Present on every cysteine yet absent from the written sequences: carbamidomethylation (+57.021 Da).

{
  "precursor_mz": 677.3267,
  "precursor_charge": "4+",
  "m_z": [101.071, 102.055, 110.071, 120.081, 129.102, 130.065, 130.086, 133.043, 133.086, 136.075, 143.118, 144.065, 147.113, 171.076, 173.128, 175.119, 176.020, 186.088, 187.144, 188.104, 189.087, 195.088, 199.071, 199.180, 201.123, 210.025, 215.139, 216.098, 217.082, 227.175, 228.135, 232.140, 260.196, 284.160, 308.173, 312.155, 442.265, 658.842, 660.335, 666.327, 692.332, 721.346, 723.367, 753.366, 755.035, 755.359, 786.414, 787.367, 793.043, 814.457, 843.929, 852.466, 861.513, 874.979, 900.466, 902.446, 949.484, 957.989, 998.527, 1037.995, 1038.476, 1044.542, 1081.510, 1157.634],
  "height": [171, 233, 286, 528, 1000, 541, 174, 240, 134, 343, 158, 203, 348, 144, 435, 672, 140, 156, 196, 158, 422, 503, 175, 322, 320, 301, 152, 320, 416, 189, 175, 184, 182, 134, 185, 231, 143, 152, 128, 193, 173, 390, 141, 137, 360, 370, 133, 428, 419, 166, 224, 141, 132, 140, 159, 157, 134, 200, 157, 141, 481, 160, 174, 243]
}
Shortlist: {"DTINTSCDIELLAACREEFHRR": "high, 90%"}
Molecular formula: C111H180N36O39S2 | Error: +4.7 ppm | Matched intensity: 36% | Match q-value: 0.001 | Species: Mus musculus
Peak identities: 175.12 y1+, 308.17 y4++, 666.33 y10++, 843.93 y13++, 900.47 y14++, 957.99 y15++, 1038.00 y16++, 692.33 y16+++, 1081.51 y17++, 721.35 y17+++, 755.04 y18+++, 793.04 y19+++, 217.08 b2+, 949.48 y15-NH3++, 199.07 b2-H2O+, 312.16 b3-H2O+, 189.09 a2+, 102.06 E immonium, 110.07 H immonium, 120.08 F immonium, 133.04 C(cam) immonium

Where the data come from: Origin (species): Mus musculus. Anti-FLAG immunoaffinity purification from lysates of NMuMG cells stably expressing FLAG-METTL7A1 or empty vector; proteins analysed by LC-MS/MS on a Q Exactive. Protease: trypsin. Run on Q Exactive.